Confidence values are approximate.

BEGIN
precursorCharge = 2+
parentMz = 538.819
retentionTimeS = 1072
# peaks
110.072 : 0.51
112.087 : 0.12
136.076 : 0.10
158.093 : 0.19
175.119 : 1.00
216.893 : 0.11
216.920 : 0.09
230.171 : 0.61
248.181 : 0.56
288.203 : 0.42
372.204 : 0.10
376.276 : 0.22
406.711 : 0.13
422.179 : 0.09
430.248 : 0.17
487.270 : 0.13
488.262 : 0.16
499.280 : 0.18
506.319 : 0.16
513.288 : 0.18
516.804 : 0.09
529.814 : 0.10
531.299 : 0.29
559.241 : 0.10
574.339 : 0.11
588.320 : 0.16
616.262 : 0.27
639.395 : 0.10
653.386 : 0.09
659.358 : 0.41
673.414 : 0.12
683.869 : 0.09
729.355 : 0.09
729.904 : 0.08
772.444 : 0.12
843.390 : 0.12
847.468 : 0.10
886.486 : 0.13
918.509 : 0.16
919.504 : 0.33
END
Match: (tmt)-SGSLVTAGR 0.80
Neutral mass: 1075.623 Da
Peak annotations: 112.087: Imm-R-17, 158.093: y(1)-17, 175.119: y(1), 230.171: intact tag, 372.204: y(8)-17^2+, 529.814: p-18^2+, 574.339: b(4), 673.414: b(5)

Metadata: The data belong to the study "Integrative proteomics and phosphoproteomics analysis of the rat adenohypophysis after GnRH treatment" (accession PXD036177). The sample analysed here came from Rattus norvegicus. Sample details: material: adenohypophysis; multiplexed conditions: negative control and GnRH (gonadorelin) treated. Proteins were subjected to digestion with trypsin. The instrument in this experiment was Q Exactive HF; ions were fragmented by HCD.